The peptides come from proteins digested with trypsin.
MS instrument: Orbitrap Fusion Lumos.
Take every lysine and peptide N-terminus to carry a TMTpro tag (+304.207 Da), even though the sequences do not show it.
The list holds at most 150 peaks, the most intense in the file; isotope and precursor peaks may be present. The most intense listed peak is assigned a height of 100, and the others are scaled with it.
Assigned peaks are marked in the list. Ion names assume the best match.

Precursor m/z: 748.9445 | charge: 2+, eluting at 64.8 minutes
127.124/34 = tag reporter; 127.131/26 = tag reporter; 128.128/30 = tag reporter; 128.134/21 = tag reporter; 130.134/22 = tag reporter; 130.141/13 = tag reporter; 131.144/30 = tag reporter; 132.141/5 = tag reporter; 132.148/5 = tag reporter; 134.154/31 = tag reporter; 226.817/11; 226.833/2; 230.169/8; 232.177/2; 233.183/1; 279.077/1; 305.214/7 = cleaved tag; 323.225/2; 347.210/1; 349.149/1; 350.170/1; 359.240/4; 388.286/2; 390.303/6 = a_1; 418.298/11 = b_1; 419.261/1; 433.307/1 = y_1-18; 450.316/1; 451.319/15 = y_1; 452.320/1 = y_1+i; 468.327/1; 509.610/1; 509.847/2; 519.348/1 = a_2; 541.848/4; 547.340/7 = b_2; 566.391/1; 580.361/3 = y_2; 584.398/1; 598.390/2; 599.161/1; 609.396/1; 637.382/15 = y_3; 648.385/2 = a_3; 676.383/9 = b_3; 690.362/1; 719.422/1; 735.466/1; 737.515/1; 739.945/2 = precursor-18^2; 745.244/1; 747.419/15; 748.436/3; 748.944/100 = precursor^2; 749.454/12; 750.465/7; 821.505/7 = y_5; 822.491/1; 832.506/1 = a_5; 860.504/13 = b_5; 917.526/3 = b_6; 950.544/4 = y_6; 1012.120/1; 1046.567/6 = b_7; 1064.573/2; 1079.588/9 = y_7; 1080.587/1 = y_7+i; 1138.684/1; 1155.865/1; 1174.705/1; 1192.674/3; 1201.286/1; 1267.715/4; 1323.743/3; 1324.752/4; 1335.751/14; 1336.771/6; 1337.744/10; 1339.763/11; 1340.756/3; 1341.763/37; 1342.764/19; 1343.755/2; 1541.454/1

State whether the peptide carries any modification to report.
Nope.

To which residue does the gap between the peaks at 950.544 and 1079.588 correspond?
A difference of 129.044 is observed; it matches glutamate (E), residue mass 129.043.

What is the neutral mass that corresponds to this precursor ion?
Mass (neutral) 1495.874 Da, computed as (m/z − 1.00728) × 2.

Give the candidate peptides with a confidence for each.
IEEALGEK
Estimated confidence: 99%

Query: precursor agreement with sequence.
The computed m/z is 748.9444; the error is therefore +0.1 ppm.